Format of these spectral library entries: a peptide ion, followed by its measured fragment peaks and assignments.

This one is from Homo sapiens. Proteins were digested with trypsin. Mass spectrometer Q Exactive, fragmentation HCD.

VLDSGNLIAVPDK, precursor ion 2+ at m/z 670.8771
```text
101.071 ... 11
102.055 ... 8
110.071 ... 22
120.081 ... 91
127.087 ... 7
129.102 ... 47 = y1-H2O
130.087 ... 19 = y1-NH3
136.076 ... 43
141.102 ... 7
143.118 ... 37
147.113 ... 37 = y1
155.082 ... 7
159.092 ... 8
167.093 ... 7
169.097 ... 8
173.129 ... 16
175.119 ... 27
183.113 ... 10
183.149 ... 13
185.092 ... 8
185.165 ... 100 = a2
187.108 ... 12
197.129 ... 8
199.181 ... 8
200.140 ... 9
201.124 ... 23
212.103 ... 15
213.087 ... 13
213.160 ... 38 = b2
215.139 ... 7
216.098 ... 8
226.083 ... 10
228.134 ... 7
229.118 ... 10
244.093 ... 12
249.160 ... 21
256.130 ... 6
256.202 ... 8
258.145 ... 6
259.104 ... 7 = internal SGN
262.140 ... 13 = y2
270.146 ... 6
277.154 ... 13
284.198 ... 10 = internal IAV
296.197 ... 8
311.173 ... 10
328.188 ... 8 = b3
359.194 ... 97 = y3
372.190 ... 6 = internal SGNL
458.262 ... 12 = y4
487.215 ... 8
529.300 ... 17 = y5
600.300 ... 9
642.381 ... 9 = y6
676.289 ... 9
677.292 ... 18
776.358 ... 6
877.402 ... 7
878.412 ... 7
956.526 ... 9
1013.558 ... 10 = y10
1024.475 ... 7
1025.477 ... 9
1128.593 ... 29 = y11
```
Est. probability: 0.99

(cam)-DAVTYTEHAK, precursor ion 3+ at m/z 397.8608
```text
100.112 ... 16
101.071 ... 21
102.055 ... 12 = E immonium
110.072 ... 40 = H immonium
120.081 ... 33
127.050 ... 43
128.107 ... 16
129.102 ... 67 = y1-H2O
130.087 ... 26 = y1-NH3
136.076 ... 91 = Y immonium
139.050 ... 8
143.082 ... 19
143.118 ... 30
145.061 ... 50 = a1
146.060 ... 16
147.113 ... 37 = y1
148.076 ... 43
155.118 ... 8
156.077 ... 28
167.093 ... 8
171.077 ... 37
171.113 ... 6
171.149 ... 10
173.057 ... 7 = b1
173.129 ... 36
175.119 ... 9
183.113 ... 11
186.123 ... 6
188.103 ... 12
193.098 ... 100
199.072 ... 19
201.124 ... 17 = y2-NH3
204.135 ... 28
209.105 ... 12
213.123 ... 19
216.098 ... 83 = a2
218.150 ... 10 = y2
237.124 ... 53
244.093 ... 29 = b2
249.124 ... 6
265.118 ... 11
267.108 ... 7
270.145 ... 6
277.119 ... 11
297.156 ... 7
305.114 ... 7
315.168 ... 10 = a3
322.141 ... 13
350.140 ... 9
351.204 ... 10
355.210 ... 21 = y3
368.157 ... 12 = internal TEH
380.265 ... 71
446.262 ... 23
462.236 ... 9
479.263 ... 10
484.253 ... 7 = y4
557.293 ... 6
575.305 ... 18
578.333 ... 11
585.300 ... 38 = y5
595.284 ... 6
748.364 ... 21 = y6
849.411 ... 16 = y7
```
Est. probability: 0.85

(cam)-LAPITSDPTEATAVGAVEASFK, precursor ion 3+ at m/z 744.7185
```text
102.055 ... 8 = E immonium
116.599 ... 2
120.081 ... 5 = F immonium
129.102 ... 6 = y1-H2O
130.086 ... 4 = y1-NH3
143.118 ... 95 = a1
145.097 ... 3 = internal AT-CO
147.113 ... 6 = y1
155.082 ... 6 = internal AT-H2O
157.098 ... 2 = internal VG
171.113 ... 5 = b1
173.092 ... 6 = internal AT
181.097 ... 5 = internal PT-H2O
183.077 ... 3
183.149 ... 18 = internal PI-CO
199.108 ... 3 = internal PT
211.144 ... 13 = internal PI
214.155 ... 100 = a2
226.119 ... 3
228.134 ... 4 = internal AVG
229.118 ... 2 = internal VE
242.150 ... 62 = b2
266.114 ... 3
284.124 ... 4
294.181 ... 9 = y2
300.156 ... 3 = internal AVE
310.140 ... 4 = internal PTE-H2O
312.192 ... 8 = internal PIT
328.151 ... 3 = internal PTE
347.675 ... 2
357.178 ... 2 = internal GAVE
381.215 ... 12 = y3
399.182 ... 4
412.195 ... 4
452.247 ... 10 = y4
468.248 ... 2
482.224 ... 4
496.242 ... 4
498.239 ... 10
514.252 ... 26 = internal PITSD
532.768 ... 3
533.759 ... 7
581.293 ... 10 = y5
618.811 ... 3
680.363 ... 9 = y6
694.341 ... 3
702.295 ... 2
712.353 ... 4
751.400 ... 10 = y7
755.402 ... 6 = b7
808.421 ... 51 = y8
823.385 ... 4
841.396 ... 6
907.490 ... 26 = y9
912.431 ... 7
978.527 ... 12 = y10
995.470 ... 9
1013.472 ... 3
1066.508 ... 6
1079.576 ... 9 = y11
1084.519 ... 4
1150.607 ... 4 = y12
1459.738 ... 2 = y15-H2O
1477.757 ... 3 = y15
```
Est. probability: 0.90

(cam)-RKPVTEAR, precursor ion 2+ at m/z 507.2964
```text
101.071 ... 17
102.055 ... 14 = E immonium
103.087 ... 7
110.071 ... 53
112.087 ... 21 = R-NH3 immonium
113.071 ... 11
115.087 ... 13
116.071 ... 13
120.081 ... 19
127.087 ... 55
129.102 ... 48
130.050 ... 7
130.086 ... 14
131.081 ... 6
133.043 ... 8
136.076 ... 20
140.082 ... 9
141.102 ... 11
143.118 ... 21
147.113 ... 20
155.082 ... 6
156.076 ... 12
157.109 ... 6 = y1-H2O
158.093 ... 32 = y1-NH3
159.077 ... 6
167.093 ... 27
169.134 ... 7
175.087 ... 6
175.119 ... 97 = y1
177.102 ... 9
178.065 ... 8
183.113 ... 8
186.087 ... 20
186.124 ... 6
193.097 ... 11
197.104 ... 7
199.072 ... 5
214.130 ... 7 = b1
225.098 ... 6
229.093 ... 7
229.130 ... 14 = y2-NH3
238.156 ... 6
244.166 ... 13
246.156 ... 100 = y2
251.069 ... 7
283.176 ... 7
305.160 ... 17
306.181 ... 7
308.171 ... 16
322.188 ... 25
342.224 ... 9 = b2
362.182 ... 9
490.273 ... 13
498.784 ... 10 = precursor-NH3++
643.380 ... 5
672.369 ... 43 = y6
725.392 ... 8
740.445 ... 10 = a6
768.437 ... 41 = b6
800.459 ... 10 = y7
801.450 ... 10
839.470 ... 8 = b7
912.512 ... 7
954.540 ... 6
```
Est. probability: 0.85